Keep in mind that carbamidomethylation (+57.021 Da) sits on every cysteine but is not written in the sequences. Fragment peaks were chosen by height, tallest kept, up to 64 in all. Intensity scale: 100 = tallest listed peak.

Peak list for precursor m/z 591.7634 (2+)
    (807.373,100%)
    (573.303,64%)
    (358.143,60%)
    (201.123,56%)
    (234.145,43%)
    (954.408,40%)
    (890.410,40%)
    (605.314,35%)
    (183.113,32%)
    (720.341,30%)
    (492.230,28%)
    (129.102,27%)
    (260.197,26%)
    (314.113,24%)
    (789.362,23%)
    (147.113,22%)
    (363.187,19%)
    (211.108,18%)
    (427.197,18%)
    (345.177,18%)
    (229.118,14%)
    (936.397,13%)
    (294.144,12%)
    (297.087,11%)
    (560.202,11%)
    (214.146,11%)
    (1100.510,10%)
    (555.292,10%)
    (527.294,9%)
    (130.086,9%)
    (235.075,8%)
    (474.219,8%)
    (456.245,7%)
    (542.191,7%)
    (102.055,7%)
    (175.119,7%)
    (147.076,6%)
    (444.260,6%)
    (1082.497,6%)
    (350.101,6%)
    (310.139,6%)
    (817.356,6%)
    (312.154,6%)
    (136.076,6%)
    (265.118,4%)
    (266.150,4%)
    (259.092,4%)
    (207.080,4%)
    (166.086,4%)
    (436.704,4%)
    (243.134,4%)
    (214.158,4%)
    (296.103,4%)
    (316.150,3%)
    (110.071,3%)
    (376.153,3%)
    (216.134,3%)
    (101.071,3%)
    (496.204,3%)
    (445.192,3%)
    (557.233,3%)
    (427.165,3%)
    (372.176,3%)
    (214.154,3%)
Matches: {"EVM[Oxidation]SDLEESK": 0.99}
Modified residues: oxidation on M3 | Formula: C47H79N11O22S | Explained intensity: 67% | Bonds covered: 8 of 9 | Protein: AMP deaminase 2 (AMPD2, Q01433) | Protein's organism: Homo sapiens
Peak identities:
| m/z | ion |
|---|---|
| 102.055 | a1 |
| 129.102 | y1-H2O |
| 130.086 | y1-NH3 |
| 147.113 | y1 |
| 201.123 | a2 |
| 207.080 | internal M[Oxidation]S-CO |
| 211.108 | b2-H2O |
| 216.134 | y2-H2O |
| 229.118 | b2 |
| 234.145 | y2 |
| 235.075 | internal M[Oxidation]S |
| 243.134 | internal LE |
| 259.092 | internal EE |
| 312.154 | b3-CH4SO |
| 316.150 | internal SDL |
| 345.177 | y3-H2O |
| 350.101 | internal M[Oxidation]SD |
| 358.143 | b3-H2O |
| 363.187 | y3 |
| 372.176 | internal LEE |
| 376.153 | b3 |
| 445.192 | internal SDLE |
| 474.219 | y4-H2O |
| 492.230 | y4 |
| 560.202 | b5-H2O |
| 605.314 | y5 |
| 720.341 | y6 |
| 789.362 | y7-H2O |
| 807.373 | y7 |
| 890.410 | y8-CH4SO |
| 936.397 | y8-H2O |
| 954.408 | y8 |

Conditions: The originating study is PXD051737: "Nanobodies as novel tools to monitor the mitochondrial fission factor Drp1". Sample origin: Homo sapiens. Conditions of this sample: strain: U2OS; material: cell lysate pull-down (bound fraction); extract: nanotrap immunoprecipitation. The enzyme used for digestion was trypsin. The instrument used was Q Exactive HF. Multiply charged fragments may be listed at their singly charged m/z, since the data were charge-deconvoluted.